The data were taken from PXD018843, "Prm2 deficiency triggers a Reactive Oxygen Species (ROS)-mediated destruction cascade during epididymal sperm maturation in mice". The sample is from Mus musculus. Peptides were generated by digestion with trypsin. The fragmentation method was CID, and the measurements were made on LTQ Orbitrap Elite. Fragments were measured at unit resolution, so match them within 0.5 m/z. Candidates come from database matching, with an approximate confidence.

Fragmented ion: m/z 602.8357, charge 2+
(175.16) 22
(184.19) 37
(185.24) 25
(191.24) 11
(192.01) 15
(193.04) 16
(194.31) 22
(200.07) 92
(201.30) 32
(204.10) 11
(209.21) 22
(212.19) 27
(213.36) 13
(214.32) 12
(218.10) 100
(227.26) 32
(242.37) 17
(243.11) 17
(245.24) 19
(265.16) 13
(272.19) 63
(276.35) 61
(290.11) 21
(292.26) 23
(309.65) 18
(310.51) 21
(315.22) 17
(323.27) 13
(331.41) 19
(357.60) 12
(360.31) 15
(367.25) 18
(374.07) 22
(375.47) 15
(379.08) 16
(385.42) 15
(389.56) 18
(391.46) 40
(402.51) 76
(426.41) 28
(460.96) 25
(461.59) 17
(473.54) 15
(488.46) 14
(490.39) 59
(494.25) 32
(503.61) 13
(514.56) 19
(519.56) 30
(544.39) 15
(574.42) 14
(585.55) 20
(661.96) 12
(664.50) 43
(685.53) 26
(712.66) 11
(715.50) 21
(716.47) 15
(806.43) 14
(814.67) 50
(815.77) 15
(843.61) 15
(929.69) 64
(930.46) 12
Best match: M[Oxidation]KDVIAEAIAK
Reliability: 0.95
Could also be: none
Modifications: oxidation on M1; Formula: C52H93N13O17S; Theoretical neutral mass: 1203.6533 Da; Precursor error: +2.9 ppm; Matched intensity: 33%; Cleavages seen: 6 of 10; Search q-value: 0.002; Species: Mus musculus; Precursor neutral mass: 1203.657 Da; Stretches of unproven order: M1-K2, I5-E7, A10-K11
Annotation:
218.10  y2
276.35  b2
331.41  y3
385.42  y4-NH3
391.46  b3
402.51  y4
490.39  b4
585.55  b5-H2O or y6-NH3
715.50  y7
814.67  y8
815.77  y8 M+1
929.69  y9